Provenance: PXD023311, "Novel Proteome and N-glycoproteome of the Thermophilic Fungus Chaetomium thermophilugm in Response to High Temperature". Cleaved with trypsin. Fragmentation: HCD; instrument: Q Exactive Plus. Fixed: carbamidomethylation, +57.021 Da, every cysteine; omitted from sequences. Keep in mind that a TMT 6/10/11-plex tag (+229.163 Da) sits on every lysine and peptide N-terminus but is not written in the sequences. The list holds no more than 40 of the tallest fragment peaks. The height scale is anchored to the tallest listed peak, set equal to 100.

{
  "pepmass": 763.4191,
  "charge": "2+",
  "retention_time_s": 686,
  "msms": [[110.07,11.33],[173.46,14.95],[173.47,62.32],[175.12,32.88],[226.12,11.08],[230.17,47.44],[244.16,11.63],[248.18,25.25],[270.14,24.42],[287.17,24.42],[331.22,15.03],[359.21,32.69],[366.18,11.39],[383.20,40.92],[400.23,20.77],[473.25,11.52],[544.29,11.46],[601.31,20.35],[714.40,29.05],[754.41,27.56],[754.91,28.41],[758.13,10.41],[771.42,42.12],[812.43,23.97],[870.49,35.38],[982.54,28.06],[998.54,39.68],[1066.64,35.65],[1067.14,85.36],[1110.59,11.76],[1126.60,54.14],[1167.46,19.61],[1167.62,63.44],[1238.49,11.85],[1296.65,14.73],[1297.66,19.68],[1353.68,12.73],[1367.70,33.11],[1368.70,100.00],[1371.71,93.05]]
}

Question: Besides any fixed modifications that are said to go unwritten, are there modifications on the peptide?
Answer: No, there is none to report.

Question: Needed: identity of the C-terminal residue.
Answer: Arginine (R)

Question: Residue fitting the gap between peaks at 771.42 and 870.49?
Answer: That is a gap of 99.07, so it matches valine (V) (residue mass 99.07).

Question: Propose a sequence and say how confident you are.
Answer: EGGAGIGVQQPQR (0.99)

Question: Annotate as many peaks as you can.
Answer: {"175.12": "y1", "226.12": "internal-QP", "230.17": "tag ion", "331.22": "a1", "359.21": "b1", "383.20": "y3-17", "400.23": "y3", "473.25": "b3", "544.29": "b4", "601.31": "b5", "714.40": "b6", "754.41": "precursor-18^2", "754.91": "precursor-18^2+i", "771.42": "b7", "812.43": "y7", "870.49": "b8", "982.54": "y9", "998.54": "b9", "1110.59": "y11", "1126.60": "b10", "1167.62": "y12"}

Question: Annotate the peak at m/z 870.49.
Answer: The peak at m/z 870.49 belongs to b8, i.e. the first 8 residues (EGGAGIGV), charge 1+.

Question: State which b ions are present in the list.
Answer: b1, b3, b4, b5, b6, b7, b8, b9 and b10.

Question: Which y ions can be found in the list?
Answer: y1, y3, y7, y9, y11 and y12.

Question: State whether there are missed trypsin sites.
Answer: None were missed.